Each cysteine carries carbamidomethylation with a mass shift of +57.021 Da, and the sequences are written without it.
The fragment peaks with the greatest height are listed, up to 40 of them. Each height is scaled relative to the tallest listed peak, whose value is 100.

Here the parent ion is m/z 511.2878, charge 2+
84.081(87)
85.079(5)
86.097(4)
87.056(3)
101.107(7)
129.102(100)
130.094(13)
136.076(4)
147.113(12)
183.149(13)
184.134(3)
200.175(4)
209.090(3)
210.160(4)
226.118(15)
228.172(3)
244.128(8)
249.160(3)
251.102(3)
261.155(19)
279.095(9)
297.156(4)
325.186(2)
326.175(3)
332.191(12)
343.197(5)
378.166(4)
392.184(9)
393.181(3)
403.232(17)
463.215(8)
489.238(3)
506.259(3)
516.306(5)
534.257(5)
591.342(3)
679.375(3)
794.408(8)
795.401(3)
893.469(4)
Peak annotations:
y1-H2O+	129.102
K-NH3 immonium	84.081
y2+	261.155
y4+	403.232
y1+	147.113
y3+	332.191
int(DYI)	392.184
int(DYIA)	463.215
y2-NH3+	244.128
y7+	794.408
a1+	101.107
b3+	343.197
y5+	516.306
Y immonium	136.076
L/I immonium	86.097
y8+	893.469
a2+	200.175
int(VDY)	378.166
b2-H2O+	210.160
b4-NH3+	489.238
N immonium	87.056
b2+	228.172
y6+	679.375
b3-NH3+	326.175
b4+	506.259
b3-H2O+	325.186
Hits: {"KVDYIAANK": 0.99}
Mods: none
Formula: C46H76N12O14
Precursor mass error: +0.6 ppm
Bonds covered: 8 of 8
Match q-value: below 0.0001
From protein: Small ribosomal subunit protein bS18 (rpsR, P66472)
Taxon: Streptococcus pneumoniae
Residues whose order the peaks leave open: none

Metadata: The sample was obtained from Streptococcus pneumoniae TIGR4. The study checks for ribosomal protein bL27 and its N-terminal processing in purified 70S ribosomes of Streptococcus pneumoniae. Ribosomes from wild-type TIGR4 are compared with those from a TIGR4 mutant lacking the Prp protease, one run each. Sample conditions: strain: TIGR4; material: purified 70S ribosome; genotype: wild type; extract: in-gel trypsin digest, three gel slices. The digesting enzyme was trypsin. Spectra from Q Exactive HF.